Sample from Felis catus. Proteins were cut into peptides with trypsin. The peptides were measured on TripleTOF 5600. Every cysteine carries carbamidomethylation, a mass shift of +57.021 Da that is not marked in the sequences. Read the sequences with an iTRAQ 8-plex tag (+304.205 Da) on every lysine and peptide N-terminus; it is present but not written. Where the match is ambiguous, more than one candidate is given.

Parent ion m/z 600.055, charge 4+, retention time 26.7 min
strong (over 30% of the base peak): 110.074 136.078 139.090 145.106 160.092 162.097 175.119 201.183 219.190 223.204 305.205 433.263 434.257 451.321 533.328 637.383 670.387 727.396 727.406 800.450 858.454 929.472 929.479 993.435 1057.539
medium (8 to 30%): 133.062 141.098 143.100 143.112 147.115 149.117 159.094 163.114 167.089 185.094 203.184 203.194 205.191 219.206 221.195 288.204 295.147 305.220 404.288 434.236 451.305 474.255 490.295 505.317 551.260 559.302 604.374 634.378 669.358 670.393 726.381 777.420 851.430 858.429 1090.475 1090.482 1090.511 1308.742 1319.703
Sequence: EVHGMAQPSQNNYWK [99%]
Explained intensity: 34%
Bond coverage: 9 of 14
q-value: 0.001
Source protein: MIR domain-containing protein (SDF2, A0ABI7ZB73)
Organism: Felis catus
Observed mass: 2396.191 Da
Residues the ladder does not order: P8-N12, Y13-W14
Fragment matches:
* 110.07 = immonium H
* 136.08 = immonium Y
* 159.09 = immonium W
* 434.26 = b1
* 451.32 = y1
* 533.33 = b2
* 670.39 = b3
* 727.41 = b4
* 800.45 = y3
* 858.45 = b5
* 929.48 = b6
* 1057.54 = b7